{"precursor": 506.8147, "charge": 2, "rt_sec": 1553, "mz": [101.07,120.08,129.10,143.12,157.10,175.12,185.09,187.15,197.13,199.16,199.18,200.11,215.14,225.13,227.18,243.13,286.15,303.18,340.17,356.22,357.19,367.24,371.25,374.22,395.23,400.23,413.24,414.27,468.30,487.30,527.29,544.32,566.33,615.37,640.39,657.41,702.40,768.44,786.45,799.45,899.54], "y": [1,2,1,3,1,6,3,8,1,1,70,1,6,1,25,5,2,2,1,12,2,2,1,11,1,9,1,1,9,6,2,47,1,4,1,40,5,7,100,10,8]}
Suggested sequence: LIELGLAQR
Confidence in the match: confident, 99%
PTMs: none | Elemental formula: C45H81N13O13 | Calculated monoisotopic mass: 1011.6077 Da | Precursor error: +7.1 ppm | Explained intensity: 84% | Cleavages seen: 8 of 8 | From protein: D-alanine--D-alanine ligase (ddl, A0A4P6HLC5) | Position in protein: 292-300 | Order not fixed by the main ion series: none
Annotated peaks: 175.12 [y1+] | 303.18 [y2+] | 374.22 [y3+] | 487.30 [y4+] | 544.32 [y5+] | 657.41 [y6+] | 786.45 [y7+] | 899.54 [y8+] | 227.18 [b2+] | 356.22 [b3+] | 286.15 [y2-NH3+] | 357.19 [y3-NH3+] | 527.29 [y5-NH3+] | 640.39 [y6-NH3+] | 768.44 [y7-H2O+] | 199.18 [a2+] | 200.11 [int. AQ] | 215.14 [int. IE-CO] | 225.13 [int. IE-H2O] | 243.13 [int. IE] | 413.24 [int. IELG] | 101.07 [imm Q]

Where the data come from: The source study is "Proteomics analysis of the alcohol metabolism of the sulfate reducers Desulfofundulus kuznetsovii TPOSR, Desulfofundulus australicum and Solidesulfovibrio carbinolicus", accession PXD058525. Sample conditions: material: cells; genotype: wild type; treatment: electron donor: ethanol; dose: 20 mM; medium: sulfate basal medium with cobalt and vitamin B12; time: mid-exponential phase. Enzyme: trypsin. Data were collected with HCD fragmentation on Orbitrap Exploris 480.